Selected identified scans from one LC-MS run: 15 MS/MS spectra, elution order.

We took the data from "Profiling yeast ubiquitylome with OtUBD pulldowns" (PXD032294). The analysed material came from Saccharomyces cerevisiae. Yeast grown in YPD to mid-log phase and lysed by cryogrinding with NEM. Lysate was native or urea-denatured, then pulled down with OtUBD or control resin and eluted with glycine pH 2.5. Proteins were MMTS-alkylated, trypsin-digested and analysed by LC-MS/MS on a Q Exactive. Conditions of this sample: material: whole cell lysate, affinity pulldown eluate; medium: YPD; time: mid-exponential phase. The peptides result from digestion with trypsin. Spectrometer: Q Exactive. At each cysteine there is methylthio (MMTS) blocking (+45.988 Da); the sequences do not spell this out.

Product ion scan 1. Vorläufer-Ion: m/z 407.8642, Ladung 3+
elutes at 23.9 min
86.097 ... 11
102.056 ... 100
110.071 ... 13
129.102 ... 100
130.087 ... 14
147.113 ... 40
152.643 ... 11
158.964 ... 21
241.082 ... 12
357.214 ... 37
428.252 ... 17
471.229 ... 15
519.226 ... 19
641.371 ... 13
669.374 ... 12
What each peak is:
m/z 147.113: y1
m/z 357.214: b3
m/z 428.252: b4
m/z 129.102: y1-H2O
m/z 130.087: y1-NH3
m/z 519.226: y4-NH3
m/z 86.097: L/I immonium
m/z 102.056: E immonium
Call: KLDAEEQM(ox)NK
Probability correct: 90%
Monoisotopic mass: 1220.5707 Da
Intensity explained: 78%
Taxon: Saccharomyces cerevisiae
Precursor neutral mass: 1220.571 Da

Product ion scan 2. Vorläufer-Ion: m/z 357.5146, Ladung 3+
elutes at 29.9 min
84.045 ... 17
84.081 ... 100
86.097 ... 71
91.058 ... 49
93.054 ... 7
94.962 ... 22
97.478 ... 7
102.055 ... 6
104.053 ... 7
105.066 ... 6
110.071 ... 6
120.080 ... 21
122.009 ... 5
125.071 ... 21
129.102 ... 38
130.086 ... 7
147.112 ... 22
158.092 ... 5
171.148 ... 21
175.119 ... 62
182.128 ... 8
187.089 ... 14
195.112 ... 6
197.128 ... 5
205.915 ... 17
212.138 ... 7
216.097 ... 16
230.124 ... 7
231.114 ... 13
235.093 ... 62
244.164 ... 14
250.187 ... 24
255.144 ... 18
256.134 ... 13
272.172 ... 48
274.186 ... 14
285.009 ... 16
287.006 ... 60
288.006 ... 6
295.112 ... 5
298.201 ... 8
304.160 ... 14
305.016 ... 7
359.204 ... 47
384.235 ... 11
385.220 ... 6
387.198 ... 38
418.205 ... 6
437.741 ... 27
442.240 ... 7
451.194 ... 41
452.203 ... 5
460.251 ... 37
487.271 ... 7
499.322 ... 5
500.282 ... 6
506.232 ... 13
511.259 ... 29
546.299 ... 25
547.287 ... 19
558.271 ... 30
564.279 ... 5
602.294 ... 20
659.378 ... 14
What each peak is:
m/z 175.119: y1
m/z 272.172: y2
m/z 359.204: y3
m/z 460.251: y4
m/z 547.287: y5
m/z 158.092: y1-NH3
m/z 255.144: y2-NH3
m/z 442.240: y4-H2O
m/z 212.138: b2-CH4SO
m/z 84.081: K-NH3 immonium
m/z 104.053: M immonium
m/z 120.080: F immonium
Call: KM(ox)FTSTSPR
Probability correct: 99%
Monoisotopic mass: 1069.5226 Da
Intensity explained: 29%
Taxon: Saccharomyces cerevisiae
Precursor neutral mass: 1069.522 Da

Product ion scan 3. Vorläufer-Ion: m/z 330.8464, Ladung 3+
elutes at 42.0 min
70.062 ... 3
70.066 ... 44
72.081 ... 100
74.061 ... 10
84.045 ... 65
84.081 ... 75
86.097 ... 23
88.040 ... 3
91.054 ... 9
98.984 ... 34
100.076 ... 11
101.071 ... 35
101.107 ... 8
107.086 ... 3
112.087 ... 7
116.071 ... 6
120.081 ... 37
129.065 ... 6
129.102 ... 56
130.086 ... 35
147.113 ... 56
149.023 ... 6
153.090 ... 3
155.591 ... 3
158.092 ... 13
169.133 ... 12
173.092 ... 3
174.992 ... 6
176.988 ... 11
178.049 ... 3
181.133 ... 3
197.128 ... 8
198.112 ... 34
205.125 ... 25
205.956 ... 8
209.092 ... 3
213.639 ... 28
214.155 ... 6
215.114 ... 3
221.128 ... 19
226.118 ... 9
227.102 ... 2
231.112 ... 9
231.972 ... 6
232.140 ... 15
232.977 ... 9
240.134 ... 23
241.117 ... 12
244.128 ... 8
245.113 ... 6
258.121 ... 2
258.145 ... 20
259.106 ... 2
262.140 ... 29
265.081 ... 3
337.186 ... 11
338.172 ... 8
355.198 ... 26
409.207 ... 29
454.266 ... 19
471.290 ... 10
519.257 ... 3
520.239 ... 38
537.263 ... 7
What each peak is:
m/z 147.113: y1
m/z 74.061: y1++
m/z 262.140: y2
m/z 409.207: y3
m/z 537.263: y4
m/z 258.145: b2
m/z 355.198: b3
m/z 454.266: b4
m/z 129.102: y1-H2O
m/z 130.086: y1-NH3
m/z 244.128: y2-H2O
m/z 245.113: y2-NH3
m/z 519.257: y4-H2O
m/z 520.239: y4-NH3
m/z 240.134: b2-H2O
m/z 241.117: b2-NH3
m/z 337.186: b3-H2O
m/z 338.172: b3-NH3
m/z 101.107: a1
m/z 169.133: internal PV-CO
m/z 197.128: internal PV
m/z 209.092: internal EP-H2O
m/z 227.102: internal EP
m/z 70.066: P immonium
m/z 72.081: V immonium
m/z 84.045: E-H2O immonium
m/z 84.081: K-NH3 immonium
m/z 88.040: D immonium
m/z 101.071: Q immonium
m/z 120.081: F immonium
Call: KEPVQFDK
Probability correct: 99%
Monoisotopic mass: 989.5182 Da
Intensity explained: 70%
Precursor neutral mass: 989.517 Da

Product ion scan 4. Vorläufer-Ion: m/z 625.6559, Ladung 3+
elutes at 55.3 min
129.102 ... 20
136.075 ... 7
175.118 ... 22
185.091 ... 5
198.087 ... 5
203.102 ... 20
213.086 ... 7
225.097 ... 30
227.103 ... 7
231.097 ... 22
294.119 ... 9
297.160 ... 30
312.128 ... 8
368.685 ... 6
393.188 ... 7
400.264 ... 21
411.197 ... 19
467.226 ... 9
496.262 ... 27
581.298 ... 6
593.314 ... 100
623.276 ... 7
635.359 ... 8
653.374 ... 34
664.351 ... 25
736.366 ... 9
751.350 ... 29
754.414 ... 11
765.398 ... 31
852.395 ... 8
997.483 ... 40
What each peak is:
m/z 175.118: y1
m/z 496.262: y4
m/z 593.314: y5
m/z 297.160: y5++
m/z 664.351: y6
m/z 765.398: y7
m/z 231.097: b2
m/z 997.483: b9
m/z 213.086: b2-H2O
m/z 203.102: a2
m/z 225.097: internal HS
m/z 227.103: internal PE
Call: TESVKPEPEITAPPHSR
Probability correct: 90%
Monoisotopic mass: 1873.9534 Da
Intensity explained: 61%
Taxon: Saccharomyces cerevisiae
Precursor neutral mass: 1873.946 Da

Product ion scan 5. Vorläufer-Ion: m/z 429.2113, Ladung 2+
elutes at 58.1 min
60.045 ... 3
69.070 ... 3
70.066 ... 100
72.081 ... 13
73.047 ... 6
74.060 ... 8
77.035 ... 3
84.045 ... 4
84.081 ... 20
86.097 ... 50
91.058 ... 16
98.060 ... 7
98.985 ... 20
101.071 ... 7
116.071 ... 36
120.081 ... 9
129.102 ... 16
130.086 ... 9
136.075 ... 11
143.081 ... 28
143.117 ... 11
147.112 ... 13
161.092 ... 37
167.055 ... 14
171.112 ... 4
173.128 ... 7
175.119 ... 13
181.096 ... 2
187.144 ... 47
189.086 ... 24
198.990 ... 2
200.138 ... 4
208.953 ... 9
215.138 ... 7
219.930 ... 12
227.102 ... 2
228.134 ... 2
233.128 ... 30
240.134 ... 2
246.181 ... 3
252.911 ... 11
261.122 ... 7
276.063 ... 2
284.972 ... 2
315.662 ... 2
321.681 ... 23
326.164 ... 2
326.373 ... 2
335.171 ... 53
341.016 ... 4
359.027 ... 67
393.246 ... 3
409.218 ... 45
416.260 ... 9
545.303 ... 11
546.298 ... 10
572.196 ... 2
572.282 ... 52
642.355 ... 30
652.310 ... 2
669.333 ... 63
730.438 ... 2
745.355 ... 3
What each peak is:
m/z 175.119: y1
m/z 409.218: y3
m/z 572.282: y4
m/z 669.333: y5
m/z 335.171: y5++
m/z 189.086: b2
m/z 652.310: y5-NH3
m/z 326.164: y5-H2O++
m/z 60.045: a1
m/z 161.092: a2
m/z 233.128: internal PY-CO
m/z 261.122: internal PY
m/z 70.066: P immonium
m/z 74.060: T immonium
m/z 120.081: F immonium
m/z 136.075: Y immonium
Call: STPYSFR
Probability correct: 90%
Monoisotopic mass: 856.4079 Da
Intensity explained: 45%
Taxon: Saccharomyces cerevisiae
Precursor neutral mass: 856.408 Da

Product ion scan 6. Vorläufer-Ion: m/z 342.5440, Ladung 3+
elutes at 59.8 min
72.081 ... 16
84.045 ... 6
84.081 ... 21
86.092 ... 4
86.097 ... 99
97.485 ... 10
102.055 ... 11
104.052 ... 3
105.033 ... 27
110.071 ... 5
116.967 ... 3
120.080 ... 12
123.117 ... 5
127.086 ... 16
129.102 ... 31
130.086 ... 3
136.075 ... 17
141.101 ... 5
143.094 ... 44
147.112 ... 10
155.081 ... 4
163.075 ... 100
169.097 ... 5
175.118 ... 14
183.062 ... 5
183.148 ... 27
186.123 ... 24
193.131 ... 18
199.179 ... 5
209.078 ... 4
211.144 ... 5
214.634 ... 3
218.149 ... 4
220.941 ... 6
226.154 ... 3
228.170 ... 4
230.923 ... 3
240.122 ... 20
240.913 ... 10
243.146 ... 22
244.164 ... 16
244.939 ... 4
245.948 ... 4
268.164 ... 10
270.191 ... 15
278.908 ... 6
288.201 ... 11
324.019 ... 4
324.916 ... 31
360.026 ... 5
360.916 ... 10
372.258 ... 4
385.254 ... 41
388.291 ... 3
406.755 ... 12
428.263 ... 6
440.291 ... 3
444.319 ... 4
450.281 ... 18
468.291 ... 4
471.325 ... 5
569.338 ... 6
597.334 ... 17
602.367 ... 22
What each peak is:
m/z 147.112: y1
m/z 244.164: y2
m/z 372.258: y3
m/z 471.325: y4
m/z 602.367: y5
m/z 406.755: y7++
m/z 129.102: y1-H2O
m/z 130.086: y1-NH3
m/z 226.154: y2-H2O
m/z 186.123: a2
m/z 72.081: V immonium
m/z 84.081: K-NH3 immonium
m/z 86.097: L/I immonium
m/z 104.052: M immonium
Call: NVPIMVKPK
Probability correct: 99%
Monoisotopic mass: 1024.6103 Da
Intensity explained: 30%
Taxon: Saccharomyces cerevisiae
Precursor neutral mass: 1024.610 Da

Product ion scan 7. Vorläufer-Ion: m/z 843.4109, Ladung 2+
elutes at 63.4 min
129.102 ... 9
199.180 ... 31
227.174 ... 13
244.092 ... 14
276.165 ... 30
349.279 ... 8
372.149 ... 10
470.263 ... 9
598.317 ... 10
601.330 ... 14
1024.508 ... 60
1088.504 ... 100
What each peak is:
m/z 276.165: y2
m/z 601.330: y5
m/z 1088.504: y9
m/z 227.174: b2
m/z 470.263: b4
m/z 598.317: b5
m/z 1024.508: y9-CH4SO
m/z 199.180: a2
m/z 244.092: internal DQ
m/z 372.149: internal DQQ
Call: LIDQQPEM(ox)NPVETR
Probability correct: 90%
Monoisotopic mass: 1684.8090 Da
Intensity explained: 94%
Taxon: Saccharomyces cerevisiae
Precursor neutral mass: 1684.807 Da

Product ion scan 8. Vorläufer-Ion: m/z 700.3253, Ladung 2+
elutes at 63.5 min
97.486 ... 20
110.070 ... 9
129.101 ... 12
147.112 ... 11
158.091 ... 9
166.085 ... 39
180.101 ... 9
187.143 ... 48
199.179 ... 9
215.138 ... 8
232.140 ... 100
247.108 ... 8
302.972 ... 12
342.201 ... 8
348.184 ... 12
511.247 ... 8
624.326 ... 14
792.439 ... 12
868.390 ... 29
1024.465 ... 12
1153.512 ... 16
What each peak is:
m/z 147.112: y1
m/z 348.184: y4
m/z 511.247: y5
m/z 624.326: y6
m/z 1153.512: y11
m/z 247.108: b2
m/z 129.101: y1-H2O
Call: VM(ox)EDEGVLYGGSK
Probability correct: 90%
Monoisotopic mass: 1398.6337 Da
Intensity explained: 20%
Taxon: Saccharomyces cerevisiae
Precursor neutral mass: 1398.636 Da

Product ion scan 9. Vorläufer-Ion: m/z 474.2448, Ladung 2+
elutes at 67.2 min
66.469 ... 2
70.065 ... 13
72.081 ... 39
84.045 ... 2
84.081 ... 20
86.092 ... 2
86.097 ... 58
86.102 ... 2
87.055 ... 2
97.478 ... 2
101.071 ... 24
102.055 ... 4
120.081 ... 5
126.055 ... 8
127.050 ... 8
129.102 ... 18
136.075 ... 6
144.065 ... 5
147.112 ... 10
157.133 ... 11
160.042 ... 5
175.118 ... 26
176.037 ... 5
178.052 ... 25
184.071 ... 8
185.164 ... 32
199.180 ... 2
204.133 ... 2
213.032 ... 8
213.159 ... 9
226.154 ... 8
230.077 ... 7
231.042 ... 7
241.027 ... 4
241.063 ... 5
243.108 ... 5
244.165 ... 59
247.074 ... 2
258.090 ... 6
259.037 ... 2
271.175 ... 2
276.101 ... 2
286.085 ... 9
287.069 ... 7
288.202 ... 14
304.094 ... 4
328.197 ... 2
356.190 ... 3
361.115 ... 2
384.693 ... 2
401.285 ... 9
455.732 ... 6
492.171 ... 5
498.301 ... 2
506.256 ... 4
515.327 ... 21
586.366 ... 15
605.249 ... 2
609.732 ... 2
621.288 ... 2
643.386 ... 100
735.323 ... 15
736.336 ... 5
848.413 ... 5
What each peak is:
m/z 147.112: y1
m/z 244.165: y2
m/z 506.256: y4
m/z 621.288: y5
m/z 735.323: y6
m/z 848.413: y7
m/z 213.159: b2
m/z 129.102: y1-H2O
m/z 226.154: y2-H2O
m/z 185.164: a2
m/z 492.171: internal NDFD
m/z 70.065: P immonium
m/z 72.081: V immonium
m/z 84.081: K-NH3 immonium
m/z 86.097: L/I immonium
m/z 87.055: N immonium
m/z 120.081: F immonium
Call: VLNDFDPK
Probability correct: 99%
Monoisotopic mass: 946.4760 Da
Intensity explained: 43%
Taxon: Saccharomyces cerevisiae
Precursor neutral mass: 946.475 Da

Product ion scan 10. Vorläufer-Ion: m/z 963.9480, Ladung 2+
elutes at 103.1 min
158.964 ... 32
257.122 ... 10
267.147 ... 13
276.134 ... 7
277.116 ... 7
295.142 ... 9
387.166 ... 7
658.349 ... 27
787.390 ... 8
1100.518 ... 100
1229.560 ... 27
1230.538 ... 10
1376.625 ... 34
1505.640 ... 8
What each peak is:
m/z 658.349: y6
m/z 787.390: y7
m/z 1100.518: y10
m/z 1229.560: y11
m/z 1376.625: y12
m/z 295.142: b2
m/z 267.147: a2
m/z 257.122: internal QQ
m/z 276.134: internal FQ
m/z 277.116: internal FE
Call: FFQQFEPSEEPTSPTR
Probability correct: 90%
Monoisotopic mass: 1925.8796 Da
Intensity explained: 81%
Taxon: Saccharomyces cerevisiae
Precursor neutral mass: 1925.881 Da

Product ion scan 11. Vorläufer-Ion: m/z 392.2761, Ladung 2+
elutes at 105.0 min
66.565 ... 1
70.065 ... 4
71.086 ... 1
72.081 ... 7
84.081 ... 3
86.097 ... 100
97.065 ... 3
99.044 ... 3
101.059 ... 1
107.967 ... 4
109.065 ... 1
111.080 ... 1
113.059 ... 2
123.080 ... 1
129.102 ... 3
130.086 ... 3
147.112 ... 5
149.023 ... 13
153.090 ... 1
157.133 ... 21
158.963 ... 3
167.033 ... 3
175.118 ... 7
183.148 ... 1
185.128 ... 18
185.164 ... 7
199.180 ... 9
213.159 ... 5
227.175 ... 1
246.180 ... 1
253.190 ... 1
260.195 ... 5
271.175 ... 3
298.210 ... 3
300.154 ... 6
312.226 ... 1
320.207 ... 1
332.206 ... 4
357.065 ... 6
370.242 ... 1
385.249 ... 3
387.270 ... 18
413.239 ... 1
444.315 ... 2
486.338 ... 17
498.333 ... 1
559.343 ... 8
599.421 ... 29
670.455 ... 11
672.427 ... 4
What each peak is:
m/z 175.118: y1
m/z 387.270: y3
m/z 486.338: y4
m/z 599.421: y5
m/z 670.455: y6
m/z 185.128: b2
m/z 298.210: b3
m/z 271.175: y2-NH3
m/z 370.242: y3-NH3
m/z 157.133: a2
m/z 185.164: internal LV-CO
m/z 213.159: internal LV
m/z 312.226: internal LVV
m/z 72.081: V immonium
m/z 86.097: L/I immonium
Call: LALVVIR
Probability correct: 99%
Monoisotopic mass: 782.5378 Da
Intensity explained: 69%
Taxon: Saccharomyces cerevisiae
Precursor neutral mass: 782.538 Da

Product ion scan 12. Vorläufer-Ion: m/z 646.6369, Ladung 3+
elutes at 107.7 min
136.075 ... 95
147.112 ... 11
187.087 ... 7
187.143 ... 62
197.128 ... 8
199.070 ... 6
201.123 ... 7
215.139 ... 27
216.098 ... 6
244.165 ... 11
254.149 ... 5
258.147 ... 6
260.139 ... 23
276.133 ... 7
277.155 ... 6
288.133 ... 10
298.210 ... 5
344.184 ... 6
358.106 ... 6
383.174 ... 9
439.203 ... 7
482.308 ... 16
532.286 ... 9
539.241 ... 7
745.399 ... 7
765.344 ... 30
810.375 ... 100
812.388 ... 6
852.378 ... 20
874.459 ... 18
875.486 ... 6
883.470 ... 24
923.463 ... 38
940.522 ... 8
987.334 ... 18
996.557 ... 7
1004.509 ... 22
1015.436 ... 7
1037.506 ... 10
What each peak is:
m/z 147.112: y1
m/z 539.241: y4
m/z 765.344: y6
m/z 383.174: y6++
m/z 852.378: y7
m/z 1015.436: y8
m/z 532.286: b4
m/z 810.375: b6
m/z 923.463: b7
m/z 277.155: internal IY
m/z 136.075: Y immonium
Call: FRVEYDIYSPEDNYK
Probability correct: 99%
Monoisotopic mass: 1936.8843 Da
Intensity explained: 49%
Taxon: Saccharomyces cerevisiae
Precursor neutral mass: 1936.889 Da

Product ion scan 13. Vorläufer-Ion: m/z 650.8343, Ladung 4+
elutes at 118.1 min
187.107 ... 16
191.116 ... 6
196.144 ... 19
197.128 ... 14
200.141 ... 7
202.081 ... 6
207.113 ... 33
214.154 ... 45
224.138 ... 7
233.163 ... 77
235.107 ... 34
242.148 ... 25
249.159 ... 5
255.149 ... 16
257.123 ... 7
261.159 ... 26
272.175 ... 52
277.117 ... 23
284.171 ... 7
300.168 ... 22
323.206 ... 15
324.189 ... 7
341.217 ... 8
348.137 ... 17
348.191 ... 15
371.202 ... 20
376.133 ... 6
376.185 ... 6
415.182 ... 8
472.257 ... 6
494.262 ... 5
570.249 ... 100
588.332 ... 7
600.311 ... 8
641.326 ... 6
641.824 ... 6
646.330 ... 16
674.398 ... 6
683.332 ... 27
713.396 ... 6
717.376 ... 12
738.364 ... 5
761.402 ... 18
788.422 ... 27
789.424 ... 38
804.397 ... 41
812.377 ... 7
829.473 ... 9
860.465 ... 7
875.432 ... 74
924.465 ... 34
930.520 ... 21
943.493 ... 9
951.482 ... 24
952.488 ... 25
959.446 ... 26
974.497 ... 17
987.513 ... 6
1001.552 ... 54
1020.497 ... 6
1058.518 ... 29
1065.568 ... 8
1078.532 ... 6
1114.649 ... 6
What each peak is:
m/z 284.171: y2
m/z 371.202: y3
m/z 646.330: y5
m/z 804.397: y7
m/z 875.432: y8
m/z 974.497: y9
m/z 1020.497: y18++
m/z 261.159: b2
m/z 348.191: b3
m/z 233.163: a2
Call: LFSVNSIDHIKENEVASAFQSHK
Probability correct: 90%
Monoisotopic mass: 2599.3031 Da
Intensity explained: 24%
Taxon: Saccharomyces cerevisiae
Precursor neutral mass: 2599.308 Da

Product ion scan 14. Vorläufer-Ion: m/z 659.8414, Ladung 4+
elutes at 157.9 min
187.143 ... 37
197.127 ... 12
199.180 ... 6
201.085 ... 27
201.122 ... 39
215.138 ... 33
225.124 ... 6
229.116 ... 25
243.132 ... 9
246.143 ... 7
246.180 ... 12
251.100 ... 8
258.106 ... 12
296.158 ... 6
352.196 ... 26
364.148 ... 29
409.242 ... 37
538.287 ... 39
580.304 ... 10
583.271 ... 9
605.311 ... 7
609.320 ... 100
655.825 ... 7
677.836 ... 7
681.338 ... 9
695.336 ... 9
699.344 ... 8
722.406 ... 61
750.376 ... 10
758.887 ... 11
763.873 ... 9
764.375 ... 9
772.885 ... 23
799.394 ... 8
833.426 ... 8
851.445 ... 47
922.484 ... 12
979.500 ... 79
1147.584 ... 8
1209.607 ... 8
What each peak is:
m/z 246.180: y2
m/z 409.242: y3
m/z 538.287: y4
m/z 609.320: y5
m/z 722.406: y6
m/z 851.445: y7
m/z 922.484: y8
m/z 979.500: y9
m/z 215.138: b2
m/z 352.196: b3
m/z 580.304: b5
m/z 695.336: b6
m/z 1209.607: b11
m/z 605.311: b11++
m/z 655.825: b12++
m/z 699.344: b13++
m/z 772.885: b14++
m/z 296.158: y5-H2O++
m/z 833.426: y7-H2O
m/z 197.127: b2-H2O
m/z 763.873: b14-H2O++
m/z 764.375: b14-NH3++
m/z 187.143: a2
m/z 201.085: internal AE
m/z 201.122: internal LD-CO
m/z 225.124: internal EL-H2O
m/z 229.116: internal LD
m/z 243.132: internal EL
m/z 258.106: internal GAE
m/z 364.148: internal AEY
Call: LTHLDDSKGELTSFLGAEIAEYVK
Probability correct: 99%
Monoisotopic mass: 2635.3381 Da
Intensity explained: 90%
Taxon: Saccharomyces cerevisiae
Precursor neutral mass: 2635.336 Da

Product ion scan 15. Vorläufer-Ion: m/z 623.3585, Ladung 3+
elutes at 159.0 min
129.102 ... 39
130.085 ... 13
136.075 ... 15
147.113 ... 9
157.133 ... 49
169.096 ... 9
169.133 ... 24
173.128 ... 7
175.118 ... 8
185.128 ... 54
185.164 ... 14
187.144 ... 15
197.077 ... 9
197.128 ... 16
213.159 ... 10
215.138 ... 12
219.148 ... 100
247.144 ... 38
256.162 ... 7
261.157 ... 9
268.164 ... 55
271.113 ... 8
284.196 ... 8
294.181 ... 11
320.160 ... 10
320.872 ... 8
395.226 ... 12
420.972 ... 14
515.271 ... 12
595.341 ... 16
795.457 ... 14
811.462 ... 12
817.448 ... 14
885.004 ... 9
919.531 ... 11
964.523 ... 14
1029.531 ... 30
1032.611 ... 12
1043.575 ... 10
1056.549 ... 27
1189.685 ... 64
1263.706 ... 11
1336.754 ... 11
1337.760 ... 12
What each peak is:
m/z 147.113: y1
m/z 294.181: y2
m/z 395.226: y3
m/z 964.523: y8
m/z 1189.685: y10
m/z 595.341: y10++
m/z 1336.754: y11
m/z 811.462: y14++
m/z 885.004: y15++
m/z 247.144: b2
m/z 129.102: y1-H2O
m/z 130.085: y1-NH3
m/z 219.148: a2
m/z 320.160: internal FAT
m/z 1337.760: y11 iso1
Call: VFATIFPKDDLLLTFK
Probability correct: 99%
Monoisotopic mass: 1867.0495 Da
Intensity explained: 43%
Taxon: Saccharomyces cerevisiae
Precursor neutral mass: 1867.054 Da